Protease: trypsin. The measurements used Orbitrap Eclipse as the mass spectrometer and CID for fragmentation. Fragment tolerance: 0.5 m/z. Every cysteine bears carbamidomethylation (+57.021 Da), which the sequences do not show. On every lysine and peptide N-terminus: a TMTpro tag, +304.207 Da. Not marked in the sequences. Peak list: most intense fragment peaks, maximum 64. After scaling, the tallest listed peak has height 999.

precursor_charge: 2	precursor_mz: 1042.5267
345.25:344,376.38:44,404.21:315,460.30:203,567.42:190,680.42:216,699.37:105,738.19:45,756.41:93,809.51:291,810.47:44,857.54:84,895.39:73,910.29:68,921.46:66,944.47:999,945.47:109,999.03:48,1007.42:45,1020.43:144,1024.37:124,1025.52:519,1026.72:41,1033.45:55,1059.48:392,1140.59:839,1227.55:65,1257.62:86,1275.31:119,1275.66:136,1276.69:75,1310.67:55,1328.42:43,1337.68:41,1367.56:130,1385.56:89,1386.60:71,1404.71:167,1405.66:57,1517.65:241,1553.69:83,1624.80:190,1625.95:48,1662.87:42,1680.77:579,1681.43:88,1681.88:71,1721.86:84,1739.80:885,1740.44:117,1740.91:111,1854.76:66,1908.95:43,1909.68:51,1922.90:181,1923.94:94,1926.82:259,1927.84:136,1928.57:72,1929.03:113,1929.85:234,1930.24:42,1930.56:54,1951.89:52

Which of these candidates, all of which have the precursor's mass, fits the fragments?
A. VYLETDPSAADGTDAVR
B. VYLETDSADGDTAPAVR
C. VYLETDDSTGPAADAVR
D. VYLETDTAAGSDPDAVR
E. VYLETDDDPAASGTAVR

C fits best. How many b and y ions match? 16 for A, 14 for B, 25 for C, 16 for D and 16 for E.

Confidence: firm, 99%
Annotation:
345.25  y3
460.30  y4
699.37  y7
756.41  y8
857.54  y9
944.47  y10
1059.48  y11
1275.66  y13
1404.71  y14
1517.65  y15
1680.77  y16
404.21  b1
567.42  b2
680.42  b3
809.51  b4
1025.52  b6
1140.59  b7
1227.55  b8
1385.56  b10
1553.69  b12
1624.80  b13
1739.80  b14
1257.62  y13-H2O
1662.87  y16-H2O
1007.42  b6-H2O
1310.67  b9-H2O
1367.56  b10-H2O
1721.86  b14-H2O
376.38  a1
1033.45  parent-H2O 2+
810.47  b4 isotope
945.47  y10 isotope
1026.72  b6 isotope
1276.69  y13 isotope
1405.66  y14 isotope
1625.95  b13 isotope